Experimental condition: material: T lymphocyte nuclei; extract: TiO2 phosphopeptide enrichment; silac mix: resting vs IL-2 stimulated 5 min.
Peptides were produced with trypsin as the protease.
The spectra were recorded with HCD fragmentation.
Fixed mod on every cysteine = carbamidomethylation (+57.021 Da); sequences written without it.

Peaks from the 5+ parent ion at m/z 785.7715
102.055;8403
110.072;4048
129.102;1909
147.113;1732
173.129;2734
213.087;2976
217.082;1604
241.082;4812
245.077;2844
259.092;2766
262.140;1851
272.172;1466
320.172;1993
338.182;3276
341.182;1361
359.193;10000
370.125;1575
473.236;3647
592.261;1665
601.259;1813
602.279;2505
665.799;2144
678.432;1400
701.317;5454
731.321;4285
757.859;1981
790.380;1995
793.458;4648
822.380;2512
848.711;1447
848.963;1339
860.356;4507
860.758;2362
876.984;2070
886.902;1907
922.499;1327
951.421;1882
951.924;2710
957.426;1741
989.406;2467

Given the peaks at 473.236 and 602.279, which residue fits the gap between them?
The spacing comes out at 129.043. That corresponds to glutamate (E), residue mass 129.043.

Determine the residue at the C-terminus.
K, that is, lysine.

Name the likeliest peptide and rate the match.
1) SIHSFM(+15.99)THPEFAIEEELPRTPLLDEEEEENPDK (99%)

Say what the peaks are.
102.055 -> immonium E | 110.072 -> immonium H | 129.102 -> y1-H2O | 147.113 -> y1 | 173.129 -> a2 | 213.087 -> internal-PD | 217.082 -> internal-DE-CO | 241.082 -> internal-EE-H2O | 245.077 -> internal-DE | 259.092 -> internal-EE | 262.140 -> y2 | 320.172 -> b3-H2O | 338.182 -> b3 | 341.182 -> y3-H2O | 359.193 -> y3 | 473.236 -> y4 | 592.261 -> b10²⁺ | 602.279 -> y5 | 665.799 -> b11²⁺ | 678.432 -> internal-PRTPLL | 701.317 -> b12²⁺ | 731.321 -> y6 | 757.859 -> b13²⁺ | 790.380 -> b20³⁺ | 822.380 -> b14²⁺ | 860.356 -> y7 | 886.902 -> b15²⁺ | 951.421 -> b16²⁺ | 951.924 -> b16²⁺ M+1 | 957.426 -> b8 | 989.406 -> y8